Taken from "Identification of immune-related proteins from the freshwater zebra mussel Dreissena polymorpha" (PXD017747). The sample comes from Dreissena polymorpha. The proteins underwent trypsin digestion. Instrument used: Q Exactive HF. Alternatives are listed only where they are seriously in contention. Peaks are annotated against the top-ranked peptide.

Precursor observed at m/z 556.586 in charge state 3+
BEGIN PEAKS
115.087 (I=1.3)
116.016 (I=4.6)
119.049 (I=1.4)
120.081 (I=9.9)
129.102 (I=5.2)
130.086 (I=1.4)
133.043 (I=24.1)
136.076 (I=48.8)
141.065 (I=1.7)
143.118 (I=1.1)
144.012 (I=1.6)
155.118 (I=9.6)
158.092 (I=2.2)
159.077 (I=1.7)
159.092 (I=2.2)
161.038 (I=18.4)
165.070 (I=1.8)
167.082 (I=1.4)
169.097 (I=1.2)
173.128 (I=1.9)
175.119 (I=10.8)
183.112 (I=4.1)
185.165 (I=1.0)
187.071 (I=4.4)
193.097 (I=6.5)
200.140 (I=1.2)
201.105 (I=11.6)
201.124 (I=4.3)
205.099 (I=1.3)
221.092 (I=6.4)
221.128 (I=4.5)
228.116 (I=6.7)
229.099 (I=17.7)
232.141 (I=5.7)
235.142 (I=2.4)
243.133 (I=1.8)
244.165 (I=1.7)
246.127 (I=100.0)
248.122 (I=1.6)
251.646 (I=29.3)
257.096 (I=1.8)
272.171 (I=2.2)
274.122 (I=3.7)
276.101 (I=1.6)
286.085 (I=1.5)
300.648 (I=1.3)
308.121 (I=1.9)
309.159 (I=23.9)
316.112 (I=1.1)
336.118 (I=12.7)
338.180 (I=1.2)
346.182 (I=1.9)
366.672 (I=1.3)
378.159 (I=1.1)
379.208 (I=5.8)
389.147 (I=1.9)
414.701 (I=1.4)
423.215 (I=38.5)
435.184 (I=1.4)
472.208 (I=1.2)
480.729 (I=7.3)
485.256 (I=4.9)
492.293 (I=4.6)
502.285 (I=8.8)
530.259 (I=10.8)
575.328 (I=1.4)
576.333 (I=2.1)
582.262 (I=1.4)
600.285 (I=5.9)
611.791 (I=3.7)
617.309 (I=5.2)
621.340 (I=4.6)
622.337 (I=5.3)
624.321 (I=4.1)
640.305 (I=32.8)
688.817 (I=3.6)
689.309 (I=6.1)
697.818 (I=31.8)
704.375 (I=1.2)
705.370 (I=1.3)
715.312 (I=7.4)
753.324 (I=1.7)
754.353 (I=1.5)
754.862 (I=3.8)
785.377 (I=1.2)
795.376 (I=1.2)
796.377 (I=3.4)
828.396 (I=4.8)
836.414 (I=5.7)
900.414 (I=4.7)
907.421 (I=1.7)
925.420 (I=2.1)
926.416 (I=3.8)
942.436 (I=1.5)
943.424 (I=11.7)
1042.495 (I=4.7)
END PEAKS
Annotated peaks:
ion	m/z
a1	133.043
imm. Y	136.076
y1-NH3	158.092
y1	175.119
GY-CO internal	193.097
GY internal	221.092
y2	232.141
y4-NH3++	243.133
a2	246.127
y4++	251.646
b2	274.122
y5-NH3++	300.648
y5++	309.159
DGY internal	336.118
y6++	366.672
b3	389.147
y7-NH3++	414.701
y7++	423.215
DGYV internal	435.184
y8++	480.729
y4-NH3	485.256
y4	502.285
y9++	530.259
y5-NH3	600.285
y10++	611.791
y5	617.309
y11++	640.305
y12-H2O++	688.817
y12-NH3++	689.309
y12++	697.818
y6-NH3	715.312
y13++	754.353
y7-NH3	828.396
y8-H2O	942.436
y8-NH3	943.424
y9-NH3	1042.495
Best candidate: C(+57.02)IDGYVDLDDNRGR
Reliability: 99%
Chemical formula: C67H106N22O26S
Calculated mass: 1666.7369 Da
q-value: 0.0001
Order taken from the database: N11-R12